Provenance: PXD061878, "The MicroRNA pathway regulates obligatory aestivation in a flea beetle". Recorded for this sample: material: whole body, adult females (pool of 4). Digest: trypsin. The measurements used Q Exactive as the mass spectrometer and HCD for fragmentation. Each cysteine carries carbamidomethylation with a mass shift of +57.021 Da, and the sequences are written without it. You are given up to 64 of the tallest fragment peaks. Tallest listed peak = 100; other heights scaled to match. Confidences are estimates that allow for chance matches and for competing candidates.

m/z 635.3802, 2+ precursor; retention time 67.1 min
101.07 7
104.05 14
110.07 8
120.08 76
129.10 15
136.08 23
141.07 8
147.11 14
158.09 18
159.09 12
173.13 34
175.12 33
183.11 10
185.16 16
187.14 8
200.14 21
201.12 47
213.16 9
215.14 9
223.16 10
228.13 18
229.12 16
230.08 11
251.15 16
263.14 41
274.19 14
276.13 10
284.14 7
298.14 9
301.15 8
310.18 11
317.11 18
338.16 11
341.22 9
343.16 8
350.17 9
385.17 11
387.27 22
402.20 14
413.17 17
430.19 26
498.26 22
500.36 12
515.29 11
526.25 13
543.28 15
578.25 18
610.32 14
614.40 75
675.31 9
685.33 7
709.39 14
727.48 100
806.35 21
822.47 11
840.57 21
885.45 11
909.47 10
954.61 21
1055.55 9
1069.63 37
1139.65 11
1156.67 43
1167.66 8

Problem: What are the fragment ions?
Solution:
175.12,y1
274.19,y2
387.27,y3
500.36,y4
614.40,y5
727.48,y6
840.57,y7
954.61,y8
1069.63,y9
1156.67,y10
201.12,b2
430.19,b4
543.28,b5
158.09,y1-NH3
1139.65,y10-NH3
183.11,b2-H2O
298.14,b3-H2O
526.25,b5-NH3
173.13,a2
402.20,a4
185.16,internal LV-CO
200.14,internal NL-CO
213.16,internal LV
228.13,internal NL
230.08,internal DN
317.11,internal SDN
341.22,internal NLI
343.16,internal DNL

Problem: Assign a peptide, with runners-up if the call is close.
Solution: {"ISDNLINILVR": "firm, 99%"}